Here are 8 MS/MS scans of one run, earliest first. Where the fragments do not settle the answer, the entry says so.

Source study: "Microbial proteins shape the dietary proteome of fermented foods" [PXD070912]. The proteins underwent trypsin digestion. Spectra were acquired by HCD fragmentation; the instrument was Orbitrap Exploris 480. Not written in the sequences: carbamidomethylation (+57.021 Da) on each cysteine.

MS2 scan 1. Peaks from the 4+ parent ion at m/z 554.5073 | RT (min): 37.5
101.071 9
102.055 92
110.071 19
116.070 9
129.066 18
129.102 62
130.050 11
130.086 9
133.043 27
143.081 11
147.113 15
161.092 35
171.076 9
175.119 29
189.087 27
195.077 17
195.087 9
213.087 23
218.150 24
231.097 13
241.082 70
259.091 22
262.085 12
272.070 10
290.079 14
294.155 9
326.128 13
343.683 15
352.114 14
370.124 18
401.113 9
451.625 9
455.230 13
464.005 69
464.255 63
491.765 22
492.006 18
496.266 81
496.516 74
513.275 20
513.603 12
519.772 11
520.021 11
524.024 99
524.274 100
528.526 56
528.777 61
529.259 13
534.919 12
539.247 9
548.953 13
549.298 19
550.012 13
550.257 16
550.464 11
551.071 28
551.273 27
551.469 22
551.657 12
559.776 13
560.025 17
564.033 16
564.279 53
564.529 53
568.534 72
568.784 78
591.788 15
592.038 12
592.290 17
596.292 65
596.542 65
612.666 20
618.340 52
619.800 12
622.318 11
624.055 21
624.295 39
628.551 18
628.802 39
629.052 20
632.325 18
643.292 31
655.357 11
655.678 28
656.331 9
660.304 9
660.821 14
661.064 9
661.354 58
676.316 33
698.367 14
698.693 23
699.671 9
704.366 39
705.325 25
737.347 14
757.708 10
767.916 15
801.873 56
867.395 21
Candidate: TSVGHMPSTKEEGHDFQEAK (90%)
Mass error: -0.5 ppm
Peaks accounted for: 102.055 E immonium | 129.102 y(1)-H2O | 801.873 y(14)^2 | 161.092 a(2) | 676.316 y(18)^3 | 643.292 y(17)^3 | 189.087 b(2) | 705.325 y(19)^3 | 218.150 y(2) | 867.395 y(15)^2 | 110.071 H immonium | 550.257 precursor-NH3^4 | 147.113 y(1) | 737.347 y(6) | 550.012 precursor-H2O^4 | 534.919 y(14)^3 | 622.318 y(5) | 130.086 y(1)-NH3 | 101.071 Q immonium | 171.076 b(2)-H2O

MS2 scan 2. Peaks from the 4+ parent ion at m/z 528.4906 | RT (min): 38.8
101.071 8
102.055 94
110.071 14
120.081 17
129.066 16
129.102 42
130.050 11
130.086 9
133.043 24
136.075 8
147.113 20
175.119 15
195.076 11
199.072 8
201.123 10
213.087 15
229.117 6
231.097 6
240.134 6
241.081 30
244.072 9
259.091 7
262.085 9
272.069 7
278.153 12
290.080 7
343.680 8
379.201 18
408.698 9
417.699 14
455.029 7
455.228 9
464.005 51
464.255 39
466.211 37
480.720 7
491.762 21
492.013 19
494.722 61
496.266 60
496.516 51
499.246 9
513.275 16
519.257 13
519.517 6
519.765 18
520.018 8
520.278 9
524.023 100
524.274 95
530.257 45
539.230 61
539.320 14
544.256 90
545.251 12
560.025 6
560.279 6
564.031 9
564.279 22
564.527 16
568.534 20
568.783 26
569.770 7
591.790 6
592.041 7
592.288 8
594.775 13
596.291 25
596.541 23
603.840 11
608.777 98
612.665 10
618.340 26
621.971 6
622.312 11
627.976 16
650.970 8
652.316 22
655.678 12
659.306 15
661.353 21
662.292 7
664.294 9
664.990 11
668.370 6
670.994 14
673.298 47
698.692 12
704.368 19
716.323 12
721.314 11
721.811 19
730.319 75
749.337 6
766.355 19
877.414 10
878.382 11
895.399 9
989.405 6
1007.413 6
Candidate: GRGCQTRN(+0.98)GVEENICTMK (95%)
Mass error: -1.0 ppm
Peaks accounted for: 608.777 b(11)^2 | 102.055 E immonium | 544.256 b(10)^2 | 730.319 b(13)^2 | 539.230 y(4) | 494.722 b(9)^2 | 673.298 b(12)^2 | 129.102 y(1)-H2O | 466.211 b(8)^2 | 133.043 C(cam) immonium | 652.316 y(5) | 147.113 y(1) | 766.355 y(6) | 721.811 b(13)-NH3^2 | 379.201 y(3) | 278.153 y(2) | 721.314 b(13)-H2O^2 | 664.294 b(12)-H2O^2 | 130.086 y(1)-NH3 | 895.399 y(7) | 408.698 b(7)^2 | 101.071 Q immonium | 749.337 y(6)-NH3 | 1007.413 y(8)-NH3

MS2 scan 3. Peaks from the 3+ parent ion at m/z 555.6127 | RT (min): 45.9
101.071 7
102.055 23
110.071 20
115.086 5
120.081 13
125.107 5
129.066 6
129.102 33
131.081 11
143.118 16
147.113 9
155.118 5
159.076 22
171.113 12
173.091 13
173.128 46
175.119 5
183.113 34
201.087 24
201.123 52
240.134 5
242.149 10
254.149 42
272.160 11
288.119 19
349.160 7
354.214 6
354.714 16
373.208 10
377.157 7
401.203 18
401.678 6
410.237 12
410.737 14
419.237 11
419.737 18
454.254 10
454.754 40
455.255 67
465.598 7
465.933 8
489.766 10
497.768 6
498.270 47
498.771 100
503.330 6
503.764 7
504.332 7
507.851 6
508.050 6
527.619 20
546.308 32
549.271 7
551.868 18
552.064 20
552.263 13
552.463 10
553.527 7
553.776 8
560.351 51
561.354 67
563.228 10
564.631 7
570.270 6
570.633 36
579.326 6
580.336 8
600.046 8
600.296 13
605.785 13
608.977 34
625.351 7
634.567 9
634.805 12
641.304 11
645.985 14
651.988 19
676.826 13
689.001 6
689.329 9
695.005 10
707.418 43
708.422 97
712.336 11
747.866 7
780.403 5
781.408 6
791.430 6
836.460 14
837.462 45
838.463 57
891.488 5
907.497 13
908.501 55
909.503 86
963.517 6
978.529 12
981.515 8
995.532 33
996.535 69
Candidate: GLAAAAAGEN(+0.98)AKEYTAR (55%); or other (45%)
Peaks accounted for: 455.255 b(6) | 102.055 E immonium | 143.118 a(2) | 676.826 y(13)^2 | 605.785 y(11)^2 | 171.113 b(2) | 712.336 y(14)^2 | 641.304 y(12)^2 | 242.149 b(3) | 747.866 y(15)^2 | 570.270 y(10)^2 | 175.119 y(1)

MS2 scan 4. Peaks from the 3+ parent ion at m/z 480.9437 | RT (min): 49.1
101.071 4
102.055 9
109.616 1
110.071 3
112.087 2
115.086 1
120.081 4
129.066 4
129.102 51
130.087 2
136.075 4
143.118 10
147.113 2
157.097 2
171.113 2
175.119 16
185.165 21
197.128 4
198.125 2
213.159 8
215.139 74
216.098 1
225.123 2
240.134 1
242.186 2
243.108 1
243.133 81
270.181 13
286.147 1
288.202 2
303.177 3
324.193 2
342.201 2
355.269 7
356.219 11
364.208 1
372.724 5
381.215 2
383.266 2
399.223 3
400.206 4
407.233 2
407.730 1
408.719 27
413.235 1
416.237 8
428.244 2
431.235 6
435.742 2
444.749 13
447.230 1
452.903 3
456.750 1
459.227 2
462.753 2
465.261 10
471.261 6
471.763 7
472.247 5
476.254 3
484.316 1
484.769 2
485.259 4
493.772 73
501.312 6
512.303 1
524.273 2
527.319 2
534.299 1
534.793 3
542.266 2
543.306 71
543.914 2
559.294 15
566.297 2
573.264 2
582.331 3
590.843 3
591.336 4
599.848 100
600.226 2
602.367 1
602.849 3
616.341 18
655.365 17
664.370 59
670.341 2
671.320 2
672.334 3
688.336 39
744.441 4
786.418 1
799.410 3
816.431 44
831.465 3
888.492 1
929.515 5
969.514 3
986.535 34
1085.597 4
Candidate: IELVGIKEQQQR (99%)
Mass error: -0.2 ppm
Peaks accounted for: 599.848 y(10)^2 | 243.133 b(2) | 215.139 a(2) | 493.772 y(8)^2 | 543.306 y(9)^2 | 664.370 y(11)^2 | 129.102 VG-CO internal | 816.431 y(6) | 688.336 y(5) | 986.535 y(8) | 408.719 y(6)^2 | 185.165 LV-CO internal | 655.365 y(11)-H2O^2 | 175.119 y(1) | 559.294 y(4) | 270.181 LVG internal | 356.219 b(3) | 143.118 GI-CO internal | 465.261 y(7)^2 | 102.055 E immonium | 213.159 LV internal | 431.235 y(3) | 929.515 y(7) | 400.206 y(6)-NH3^2 | 1085.597 y(9) | 101.071 Q immonium | 591.336 y(10)-NH3^2 | 485.259 y(8)-NH3^2 | 799.410 y(6)-NH3 | 303.177 y(2) | 534.793 y(9)-NH3^2 | 399.223 ELVG internal | 969.514 y(8)-NH3 | 590.843 y(10)-H2O^2 | 542.266 y(4)-NH3 | 242.186 IK internal | 171.113 GI internal | 324.193 ELV-H2O internal | 383.266 LVGI internal | 342.201 ELV internal | 225.123 b(2)-H2O | 157.097 VG internal | 112.087 R-NH3 immonium | 484.769 y(8)-H2O^2 | 534.299 y(9)-H2O^2 | 286.147 y(2)-NH3 | 512.303 b(5) | 456.750 y(7)-NH3^2

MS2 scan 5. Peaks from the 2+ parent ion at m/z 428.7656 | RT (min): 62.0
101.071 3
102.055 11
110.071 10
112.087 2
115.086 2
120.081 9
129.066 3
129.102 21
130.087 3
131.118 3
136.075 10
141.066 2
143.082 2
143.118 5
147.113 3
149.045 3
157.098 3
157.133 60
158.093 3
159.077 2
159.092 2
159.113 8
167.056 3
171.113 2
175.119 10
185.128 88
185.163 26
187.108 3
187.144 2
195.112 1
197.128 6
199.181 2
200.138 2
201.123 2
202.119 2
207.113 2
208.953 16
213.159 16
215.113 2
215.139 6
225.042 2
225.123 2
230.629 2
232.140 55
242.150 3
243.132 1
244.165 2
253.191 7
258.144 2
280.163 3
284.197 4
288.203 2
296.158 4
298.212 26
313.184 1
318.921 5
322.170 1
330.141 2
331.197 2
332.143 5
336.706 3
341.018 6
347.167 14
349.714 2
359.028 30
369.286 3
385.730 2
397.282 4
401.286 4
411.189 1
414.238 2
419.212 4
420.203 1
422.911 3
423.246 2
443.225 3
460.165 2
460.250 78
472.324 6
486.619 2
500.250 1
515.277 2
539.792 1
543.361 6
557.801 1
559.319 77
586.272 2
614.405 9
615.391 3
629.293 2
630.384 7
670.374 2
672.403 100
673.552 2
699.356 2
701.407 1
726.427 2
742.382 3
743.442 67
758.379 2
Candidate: IALVIDGR (99%)
Mass error: -1.3 ppm
Peaks accounted for: 672.403 y(6) | 185.128 b(2) | 460.250 y(4) | 559.319 y(5) | 743.442 y(7) | 157.133 a(2) | 232.140 y(2) | 298.212 b(3) | 185.163 LV-CO internal | 213.159 LV internal | 347.167 y(3) | 175.119 y(1) | 284.197 ALV internal | 397.282 b(4) | 369.286 a(4) | 336.706 y(6)^2 | 443.225 y(4)-NH3 | 280.163 y(5)^2 | 158.093 y(1)-NH3 | 112.087 R-NH3 immonium | 330.141 y(3)-NH3 | 215.113 y(2)-NH3 | 230.629 y(4)^2

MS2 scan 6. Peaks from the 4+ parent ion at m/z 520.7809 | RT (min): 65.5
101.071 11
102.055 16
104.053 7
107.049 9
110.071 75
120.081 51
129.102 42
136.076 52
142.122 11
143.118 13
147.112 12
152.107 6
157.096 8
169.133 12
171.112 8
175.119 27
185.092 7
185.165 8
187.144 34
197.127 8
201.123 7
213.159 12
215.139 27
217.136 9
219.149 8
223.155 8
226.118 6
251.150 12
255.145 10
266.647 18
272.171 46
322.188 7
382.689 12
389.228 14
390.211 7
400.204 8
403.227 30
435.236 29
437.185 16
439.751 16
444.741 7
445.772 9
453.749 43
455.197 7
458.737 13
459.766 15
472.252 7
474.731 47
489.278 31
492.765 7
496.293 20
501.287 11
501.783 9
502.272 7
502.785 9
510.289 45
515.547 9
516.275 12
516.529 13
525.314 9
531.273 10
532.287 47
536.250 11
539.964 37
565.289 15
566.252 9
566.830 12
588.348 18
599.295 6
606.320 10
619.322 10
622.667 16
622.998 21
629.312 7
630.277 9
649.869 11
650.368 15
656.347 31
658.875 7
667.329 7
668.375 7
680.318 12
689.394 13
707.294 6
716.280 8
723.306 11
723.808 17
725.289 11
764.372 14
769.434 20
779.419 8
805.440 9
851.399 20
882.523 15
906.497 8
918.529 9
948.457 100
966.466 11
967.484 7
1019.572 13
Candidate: LTLNRNGLHLPSYS(-18.01)PYPR (60%); or LTLNRNGLHLPS(-18.01)YSPYPR (15%); or other (25%)
Localization is not certain.
Peaks accounted for, assuming the first: 948.457 y(8) | 110.071 H immonium | 136.076 Y immonium | 532.287 y(4) | 474.731 y(8)^2 | 272.171 y(2) | 510.289 b(9)^2 | 187.144 a(2) | 656.347 y(11)^2 | 435.236 y(3) | 175.119 y(1) | 215.139 b(2) | 622.998 y(16)^3 13C | 769.434 b(7) | 851.399 y(7) | 266.647 y(4)^2 | 622.667 y(16)^3 | 650.368 b(12)-NH3^2 | 764.372 y(6) | 1019.572 b(9) | 516.529 precursor-NH3^4 | 143.118 GL-CO internal | 516.275 precursor-H2O^4 | 566.830 b(10)^2 | 251.150 LH internal | 382.689 y(6)^2 | 501.287 b(9)-H2O^2 | 649.869 b(12)-H2O^2 | 255.145 y(2)-NH3 | 531.273 y(9)^2 | 223.155 LH-CO internal | 171.112 GL internal | 197.127 b(2)-H2O | 157.096 PS-CO internal | 400.204 y(10)^3 | 658.875 b(12)^2 | 185.092 PS internal

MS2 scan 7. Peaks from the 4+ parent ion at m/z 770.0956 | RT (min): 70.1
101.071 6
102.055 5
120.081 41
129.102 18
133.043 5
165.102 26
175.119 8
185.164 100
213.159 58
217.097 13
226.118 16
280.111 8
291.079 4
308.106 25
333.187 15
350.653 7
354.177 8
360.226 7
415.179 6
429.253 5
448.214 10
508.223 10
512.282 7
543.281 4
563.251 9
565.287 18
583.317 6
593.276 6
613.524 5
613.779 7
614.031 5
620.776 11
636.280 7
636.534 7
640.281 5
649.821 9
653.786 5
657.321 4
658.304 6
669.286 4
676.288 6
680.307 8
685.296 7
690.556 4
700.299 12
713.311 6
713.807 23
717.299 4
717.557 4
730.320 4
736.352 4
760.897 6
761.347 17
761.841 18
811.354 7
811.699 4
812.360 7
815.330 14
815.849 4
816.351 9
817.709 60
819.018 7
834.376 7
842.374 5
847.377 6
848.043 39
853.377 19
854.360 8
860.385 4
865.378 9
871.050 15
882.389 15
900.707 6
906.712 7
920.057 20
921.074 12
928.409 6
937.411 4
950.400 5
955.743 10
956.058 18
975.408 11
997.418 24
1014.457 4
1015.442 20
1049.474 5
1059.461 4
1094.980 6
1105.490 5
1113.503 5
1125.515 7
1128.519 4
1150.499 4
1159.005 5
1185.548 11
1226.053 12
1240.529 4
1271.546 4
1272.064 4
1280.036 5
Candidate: LVFCP(+15.99)QQAEDDKCGDIGISIDHDDGTR (70%); or other (30%)
Peaks accounted for: 185.164 a(2) | 213.159 b(2) | 120.081 F immonium | 308.106 FC internal | 997.418 y(9)-H2O | 1015.442 y(9) | 853.377 y(23)^3 | 333.187 y(3) | 815.330 y(7) | 700.299 y(6) | 1185.548 y(11) | 975.408 b(17)^2 | 955.743 y(25)^3 | 508.223 y(9)^2 | 448.214 y(4) | 649.821 y(12)^2 | 563.251 y(5) | 175.119 y(1) | 280.111 FC-CO internal | 906.712 y(24)^3 | 350.653 y(6)^2 | 360.226 b(3) | 593.276 y(11)^2 | 101.071 Q immonium | 928.409 y(8) | 1094.980 y(20)^2 | 133.043 C(cam) immonium | 1159.005 y(21)^2 | 102.055 E immonium | 730.320 y(20)^3 | 1059.461 y(19)^2 | 1150.499 y(21)-NH3^2 | 815.849 y(15)^2 | 1128.519 y(10) | 937.411 y(17)^2

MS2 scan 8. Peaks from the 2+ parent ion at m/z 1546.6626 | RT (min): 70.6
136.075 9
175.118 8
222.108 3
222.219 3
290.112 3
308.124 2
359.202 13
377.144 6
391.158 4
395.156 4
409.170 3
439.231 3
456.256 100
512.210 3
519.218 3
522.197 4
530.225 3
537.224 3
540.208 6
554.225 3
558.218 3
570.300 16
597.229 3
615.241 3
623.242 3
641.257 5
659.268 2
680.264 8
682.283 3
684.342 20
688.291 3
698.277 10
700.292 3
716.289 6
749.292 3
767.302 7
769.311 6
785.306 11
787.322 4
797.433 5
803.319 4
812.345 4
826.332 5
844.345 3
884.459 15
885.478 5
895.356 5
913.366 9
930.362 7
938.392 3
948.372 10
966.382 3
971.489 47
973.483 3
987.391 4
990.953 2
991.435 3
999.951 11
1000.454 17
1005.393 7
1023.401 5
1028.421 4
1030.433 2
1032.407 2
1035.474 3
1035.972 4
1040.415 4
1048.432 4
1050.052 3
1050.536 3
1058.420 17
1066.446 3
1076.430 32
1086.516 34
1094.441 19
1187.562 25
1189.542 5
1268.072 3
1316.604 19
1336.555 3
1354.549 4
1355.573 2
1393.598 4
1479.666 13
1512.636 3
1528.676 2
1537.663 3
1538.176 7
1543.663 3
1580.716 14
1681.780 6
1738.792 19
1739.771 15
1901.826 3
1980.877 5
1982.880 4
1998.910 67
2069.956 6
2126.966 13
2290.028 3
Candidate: GSYSYGTSYGAPYGTTYETN(+0.98)SSINNPPSR (99%)
Mass error: -6.9 ppm
Peaks accounted for: 456.256 y(4) | 1998.910 y(18) | 971.489 y(9) | 1086.516 y(10) | 1076.430 b(11)-H2O | 1187.562 y(11) | 684.342 y(6) | 1738.792 y(16) | 1316.604 y(12) | 1094.441 b(11) | 1000.454 y(18)^2 13C | 570.300 y(5) | 884.459 y(8) | 1580.716 y(14) | 359.202 y(3) | 1479.666 y(13) | 2126.966 y(20) | 999.951 y(18)^2 | 785.306 b(8)-H2O | 698.277 b(7)-H2O | 948.372 b(9)-H2O | 136.075 Y immonium | 175.118 y(1) | 1005.393 b(10)-H2O | 1538.176 precursor-NH3^2 | 540.208 b(5)-H2O | 716.289 b(7) | 2069.956 y(19) | 1681.780 y(15) | 377.144 b(4)-H2O | 1023.401 b(10) | 1980.877 y(18)-H2O | 797.433 y(7) | 1035.972 y(19)^2 13C | 1354.549 b(13) | 395.156 b(4) | 803.319 b(8) | 439.231 y(4)-NH3 | 290.112 b(3)-H2O | 966.382 b(9) | 597.229 b(6)-H2O | 991.435 y(18)-NH3^2 | 1901.826 y(17) | 409.170 SYGT internal | 1336.555 b(13)-H2O | 1537.663 precursor-H2O^2 | 1035.474 y(19)^2 | 1066.446 a(11) | 2290.028 y(21) | 1512.636 b(15) | 688.291 a(7) | 558.218 b(5) | 1268.072 y(24)^2 | 530.225 a(5) | 615.241 b(6) | 938.392 a(9) | 990.953 y(18)-H2O^2 | 308.124 b(3)